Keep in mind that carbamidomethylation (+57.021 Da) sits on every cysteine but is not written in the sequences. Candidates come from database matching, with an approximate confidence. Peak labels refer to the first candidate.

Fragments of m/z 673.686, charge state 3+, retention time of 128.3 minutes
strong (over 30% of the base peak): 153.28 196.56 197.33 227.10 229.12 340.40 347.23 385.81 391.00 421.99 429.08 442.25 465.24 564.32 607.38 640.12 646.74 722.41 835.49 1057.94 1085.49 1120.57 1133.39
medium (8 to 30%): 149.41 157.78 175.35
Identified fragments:
y3 +TVK: 347.23
y5 +FL: 607.38
y6 +D: 722.41
y7 +I: 835.49
b4: 465.24
b5 +V: 564.32
b9: 1085.49
int(ID): 229.12
Proposed peptide: LVDHVYDDQVIDFLTVK (prob. 0.90)
Modifications: none | Formula: C93H143N21O29 | Protein match: Dolichyl-diphosphooligosaccharide--protein glycosyltransferase subunit 1 (RPN1, A0A671VF76) | Residues: 352-368 | Taxon: Sparus aurata | Order taken from the database: L1-H4, Y6-Q9, F13-L14, T15-K17

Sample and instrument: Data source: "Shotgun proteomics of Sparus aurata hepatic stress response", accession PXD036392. The sample comes from Sparus aurata. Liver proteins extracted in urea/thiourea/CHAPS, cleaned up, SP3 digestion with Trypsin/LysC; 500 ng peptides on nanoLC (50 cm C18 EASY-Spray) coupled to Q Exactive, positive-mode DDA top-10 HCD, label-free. Digestion: trypsin. The instrument was Q Exactive.